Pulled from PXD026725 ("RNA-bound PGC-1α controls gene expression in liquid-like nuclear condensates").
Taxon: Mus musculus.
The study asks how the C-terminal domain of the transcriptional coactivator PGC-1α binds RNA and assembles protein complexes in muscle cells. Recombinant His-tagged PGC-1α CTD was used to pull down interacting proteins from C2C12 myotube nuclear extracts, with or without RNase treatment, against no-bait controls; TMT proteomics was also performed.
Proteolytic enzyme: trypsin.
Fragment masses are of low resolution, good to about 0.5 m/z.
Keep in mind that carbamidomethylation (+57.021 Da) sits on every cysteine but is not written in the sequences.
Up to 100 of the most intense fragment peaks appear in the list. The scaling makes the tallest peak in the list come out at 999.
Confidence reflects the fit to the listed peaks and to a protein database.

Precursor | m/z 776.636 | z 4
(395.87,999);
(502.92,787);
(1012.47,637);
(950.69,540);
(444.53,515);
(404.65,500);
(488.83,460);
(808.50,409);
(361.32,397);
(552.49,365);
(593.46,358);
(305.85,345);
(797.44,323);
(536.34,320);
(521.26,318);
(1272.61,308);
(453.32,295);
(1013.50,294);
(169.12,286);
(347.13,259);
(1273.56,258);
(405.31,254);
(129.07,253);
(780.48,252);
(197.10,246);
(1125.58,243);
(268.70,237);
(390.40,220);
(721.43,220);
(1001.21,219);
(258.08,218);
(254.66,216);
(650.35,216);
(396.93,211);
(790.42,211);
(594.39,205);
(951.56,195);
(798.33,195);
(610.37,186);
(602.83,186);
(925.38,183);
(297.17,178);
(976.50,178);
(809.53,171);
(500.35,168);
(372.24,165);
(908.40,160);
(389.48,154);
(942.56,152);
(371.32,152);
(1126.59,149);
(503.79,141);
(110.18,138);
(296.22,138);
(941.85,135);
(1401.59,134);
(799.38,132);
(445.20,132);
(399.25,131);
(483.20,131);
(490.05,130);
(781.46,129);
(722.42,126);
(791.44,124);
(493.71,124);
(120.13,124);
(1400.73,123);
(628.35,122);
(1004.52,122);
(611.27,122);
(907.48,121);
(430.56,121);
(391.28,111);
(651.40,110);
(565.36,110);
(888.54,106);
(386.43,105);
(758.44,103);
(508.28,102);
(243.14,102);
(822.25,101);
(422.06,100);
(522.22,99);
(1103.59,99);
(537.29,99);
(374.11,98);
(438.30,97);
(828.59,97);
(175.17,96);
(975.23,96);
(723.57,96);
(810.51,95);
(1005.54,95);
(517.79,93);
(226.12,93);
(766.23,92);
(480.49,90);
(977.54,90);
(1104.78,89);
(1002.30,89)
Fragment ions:
175.17: y1 +R
521.26: y4 +MQS
650.35: y5 +E
797.44: y6 +F
925.38: y7 +Q
1012.47: y8 +S
1125.58: y9 +L
1272.61: y10 +F
1400.73: y11 +Q
822.25: y13++ +NK
950.69: y15++ +PC
1001.21: y16++ +T
399.25: b3 +REL
536.34: b4 +H
268.70: b4++
593.46: b5 +G
297.17: b5++
721.43: b6 +Q
361.32: b6++
808.50: b7 +S
404.65: b7++
453.32: b8++ +P
1004.52: b9 +V
502.92: b9++
1103.59: b10 +V
552.49: b10++
602.83: b11++ +T
372.24: y3-H2O
908.40: y7-NH3
790.42: b7-H2O
129.07: a1
371.32: a3
565.36: a5
907.48: y7-H2O or b16-H2O++
110.18: imm. H
120.13: imm. F
522.22: y4 isotope
537.29: b4 isotope
722.42: b6 isotope
798.33: y6 isotope
809.53: b7 isotope
1005.54: b9 isotope
1013.50: y8 isotope
1126.59: y9 isotope
1273.56: y10 isotope
1401.59: y11 isotope
Putative peptide: RELHGQSPVVTPCNKQFLSQFEMQSR (confidence 99%)
PTMs: only the fixed ones
Formula: C133H211N41O41S2
Backbone bonds with an ion: 19 of 25
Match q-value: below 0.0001
Protein match: Cleavage and polyadenylation specificity factor subunit 6 (Cpsf6, Q6NVF9)
Location: 147-172
Observed mass: 3102.515 Da
Order taken from the database: R1-L3, P12-C13, N14-K15, M23-S25